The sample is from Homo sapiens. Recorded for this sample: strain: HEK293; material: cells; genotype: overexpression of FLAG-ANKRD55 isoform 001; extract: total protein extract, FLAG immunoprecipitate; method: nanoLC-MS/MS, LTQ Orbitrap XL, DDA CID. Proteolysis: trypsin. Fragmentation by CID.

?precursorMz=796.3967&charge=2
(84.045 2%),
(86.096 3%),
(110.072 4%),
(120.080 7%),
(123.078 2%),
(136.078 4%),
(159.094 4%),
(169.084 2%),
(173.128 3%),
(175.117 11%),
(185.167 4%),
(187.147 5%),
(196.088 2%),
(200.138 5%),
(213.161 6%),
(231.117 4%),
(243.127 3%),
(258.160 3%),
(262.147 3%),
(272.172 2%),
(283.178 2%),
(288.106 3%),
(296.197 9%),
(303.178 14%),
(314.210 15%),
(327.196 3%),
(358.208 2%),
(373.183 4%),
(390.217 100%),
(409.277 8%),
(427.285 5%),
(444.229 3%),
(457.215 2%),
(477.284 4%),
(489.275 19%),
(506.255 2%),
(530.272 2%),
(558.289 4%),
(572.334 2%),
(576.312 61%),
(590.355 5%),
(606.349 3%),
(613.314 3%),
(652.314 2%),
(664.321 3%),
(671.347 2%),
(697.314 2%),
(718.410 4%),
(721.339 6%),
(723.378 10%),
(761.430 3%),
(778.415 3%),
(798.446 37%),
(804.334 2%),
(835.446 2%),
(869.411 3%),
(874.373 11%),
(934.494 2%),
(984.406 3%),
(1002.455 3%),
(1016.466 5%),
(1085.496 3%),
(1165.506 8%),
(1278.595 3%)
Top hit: VITLYQC(triox)FSVSQR
Assignment confidence: fairly confident, 90%
Modifications: trioxidation on C7; Molecular formula: C69H110N18O23S; Precursor mass error: +4.8 ppm; Bond coverage: 11 of 12; Protein: Insulin receptor substrate 4 (IRS4, O14654); Position in protein: 147-159; Species: Homo sapiens; Stretches of unproven order: V1-I2
Annotated peaks: 84.045 is Imm-Q-NH3, 86.096 is Imm-L/I, 120.080 is Imm-F, 136.078 is Imm-Y, 175.117 is y(1), 185.167 is a(2), 213.161 is b(2), 296.197 is b(3)-H2O, 303.178 is y(2), 314.210 is b(3), 373.183 is y(3)-NH3, 390.217 is y(3), 409.277 is b(4)-H2O, 427.285 is b(4), 489.275 is y(4), 558.289 is y(5)-H2O, 572.334 is b(5)-H2O, 576.312 is y(5), 590.355 is b(5), 718.410 is b(6), 723.378 is y(6), 869.411 is b(7), 874.373 is y(7), 984.406 is y(8)-H2O, 1016.466 is b(8), 1085.496 is b(9)-H2O, 1165.506 is y(9), 1278.595 is y(10)